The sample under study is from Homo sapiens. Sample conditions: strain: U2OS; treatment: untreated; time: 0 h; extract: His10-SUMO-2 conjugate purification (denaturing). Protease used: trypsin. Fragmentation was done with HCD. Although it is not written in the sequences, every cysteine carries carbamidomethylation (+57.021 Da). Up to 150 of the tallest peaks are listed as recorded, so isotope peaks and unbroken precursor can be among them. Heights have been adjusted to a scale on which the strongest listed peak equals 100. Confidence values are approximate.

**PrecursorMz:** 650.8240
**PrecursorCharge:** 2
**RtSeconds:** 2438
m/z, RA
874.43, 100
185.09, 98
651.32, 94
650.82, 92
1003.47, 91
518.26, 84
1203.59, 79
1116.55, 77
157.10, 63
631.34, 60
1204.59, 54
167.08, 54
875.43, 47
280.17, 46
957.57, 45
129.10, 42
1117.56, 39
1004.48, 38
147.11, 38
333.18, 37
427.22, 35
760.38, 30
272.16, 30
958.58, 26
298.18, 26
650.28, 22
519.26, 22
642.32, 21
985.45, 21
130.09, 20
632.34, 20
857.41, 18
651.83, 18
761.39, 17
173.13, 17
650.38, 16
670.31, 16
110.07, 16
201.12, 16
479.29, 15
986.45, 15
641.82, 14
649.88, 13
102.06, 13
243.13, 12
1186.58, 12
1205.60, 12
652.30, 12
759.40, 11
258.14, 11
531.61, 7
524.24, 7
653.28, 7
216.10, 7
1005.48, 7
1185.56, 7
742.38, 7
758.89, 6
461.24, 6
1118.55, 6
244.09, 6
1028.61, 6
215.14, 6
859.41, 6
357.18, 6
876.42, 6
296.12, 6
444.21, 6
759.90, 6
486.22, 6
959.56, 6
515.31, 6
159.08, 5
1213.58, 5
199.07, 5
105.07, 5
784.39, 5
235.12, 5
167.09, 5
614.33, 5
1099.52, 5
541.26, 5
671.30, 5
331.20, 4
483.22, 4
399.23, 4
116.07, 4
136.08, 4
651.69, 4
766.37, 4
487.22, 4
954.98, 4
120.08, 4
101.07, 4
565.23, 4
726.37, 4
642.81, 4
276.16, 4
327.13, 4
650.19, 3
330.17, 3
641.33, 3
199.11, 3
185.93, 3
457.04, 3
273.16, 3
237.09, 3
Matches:
- PSLENELGQGEK (prob. 99%)
Calculated monoisotopic mass: 1299.6307 Da; Error: +2.1 ppm; Cleavages seen: 11 of 11; Neutral mass: 1299.633 Da; Order taken from the database: none
Annotation:
mz,ion
147.11,y1
276.16,y2
333.18,y3
461.24,y4
518.26,y5
631.34,y6
760.38,y7
874.43,y8
1003.47,y9
1116.55,y10
1203.59,y11
185.09,b2
298.18,b3
427.22,b4
541.26,b5
670.31,b6
129.10,y1-H2O
130.09,y1-NH3
258.14,y2-H2O
444.21,y4-NH3
742.38,y7-H2O
985.45,y9-H2O
167.08,b2-H2O
280.17,b3-H2O
524.24,b5-NH3
653.28,b6-NH3
766.37,b7-NH3
157.10,a2
399.23,a4
641.82,precursor-H2O^2+
650.82,precursor^2+
173.13,SL-CO internal
201.12,SL internal
215.14,LE-CO internal
216.10,EN-CO internal
243.13,LE internal
244.09,EN internal
330.17,SLE internal
357.18,LEN internal
486.22,LENE internal
101.07,imm Q
102.06,imm E
519.26,y5 M+1
632.34,y6 M+1
642.32,precursor-H2O^2+ M+1
651.32,precursor^2+ M+1
651.83,precursor^2+ M+2
761.39,y7 M+1
875.43,y8 M+1
876.42,y8 M+2
986.45,y9-H2O M+1
1004.48,y9 M+1
1005.48,y9 M+2
1117.56,y10 M+1
1118.55,y10 M+2
1204.59,y11 M+1
1205.60,y11 M+2